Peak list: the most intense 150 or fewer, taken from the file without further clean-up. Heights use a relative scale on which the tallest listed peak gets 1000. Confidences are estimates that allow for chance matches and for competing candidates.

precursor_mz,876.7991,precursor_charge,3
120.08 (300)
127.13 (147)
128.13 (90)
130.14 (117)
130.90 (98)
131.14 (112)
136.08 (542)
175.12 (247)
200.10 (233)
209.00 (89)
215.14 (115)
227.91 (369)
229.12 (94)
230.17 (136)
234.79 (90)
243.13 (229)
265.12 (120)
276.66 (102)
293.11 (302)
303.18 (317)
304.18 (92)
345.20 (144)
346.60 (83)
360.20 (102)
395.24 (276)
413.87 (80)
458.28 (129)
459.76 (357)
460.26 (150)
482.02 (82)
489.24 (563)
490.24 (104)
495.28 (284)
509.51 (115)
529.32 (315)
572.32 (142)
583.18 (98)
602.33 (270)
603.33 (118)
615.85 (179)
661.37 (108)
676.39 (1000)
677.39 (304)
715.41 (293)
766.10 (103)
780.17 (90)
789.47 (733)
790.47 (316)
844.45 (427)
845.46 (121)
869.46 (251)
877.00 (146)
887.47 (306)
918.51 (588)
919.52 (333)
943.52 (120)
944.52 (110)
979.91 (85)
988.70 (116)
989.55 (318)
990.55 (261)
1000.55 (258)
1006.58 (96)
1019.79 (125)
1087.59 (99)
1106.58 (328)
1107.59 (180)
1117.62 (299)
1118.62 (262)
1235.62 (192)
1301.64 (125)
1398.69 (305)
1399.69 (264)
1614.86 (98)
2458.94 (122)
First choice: [+229.1629]-DIAFLEAQIYEYVEILGEQR [high, 99%]
Mods: a TMT 6/10/11-plex tag on the N-terminus
Formula: C118[13C]4H187N26[15N]O37
Intensity explained: 70%
Bonds covered: 18 of 19
Protein: Splicing factor 3A subunit 3 (SF3A3, Q12874)
Position in protein: 319-338
Organism: Homo sapiens
Neutral mass: 2627.375 Da
Order not shown by the fragments: G17-E18
Fragment annotation:
mz,ion
175.12,y1
303.18,y2
489.24,y4
602.33,y5
715.41,y6
844.45,y7
943.52,y8
1106.58,y9
1235.62,y10
1398.69,y11
345.20,b1
458.28,b2
529.32,b3
676.39,b4
789.47,b5
918.51,b6
989.55,b7
1117.62,b8
200.10,internal AQ
215.14,internal LE-CO
229.12,internal VE
243.13,internal LE
265.12,internal YE-CO
293.11,internal YE
120.08,imm. F
136.08,imm. Y
230.17,cleaved tag
127.13,reporter ion
128.13,reporter ion
130.14,reporter ion
131.14,reporter ion
304.18,y2 isotope
603.33,y5 isotope
677.39,b4 isotope
790.47,b5 isotope
845.46,y7 isotope
919.52,b6 isotope
944.52,y8 isotope
990.55,b7 isotope
1107.59,y9 isotope
1118.62,b8 isotope
1399.69,y11 isotope

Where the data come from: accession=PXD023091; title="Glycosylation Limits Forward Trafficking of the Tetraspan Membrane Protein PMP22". The sample material stems from Homo sapiens. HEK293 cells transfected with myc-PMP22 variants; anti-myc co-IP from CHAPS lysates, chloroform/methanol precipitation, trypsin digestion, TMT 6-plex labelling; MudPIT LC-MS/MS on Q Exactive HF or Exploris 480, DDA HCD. Sample conditions: strain: HEK293; material: cell lysate; treatment: anti-myc co-immunoprecipitation (PMP22 bait); extract: anti-myc immunoprecipitate; method: TMT 6-plex, MudPIT LC-MS/MS. The sample was digested using trypsin. Note that fragmentation was by HCD.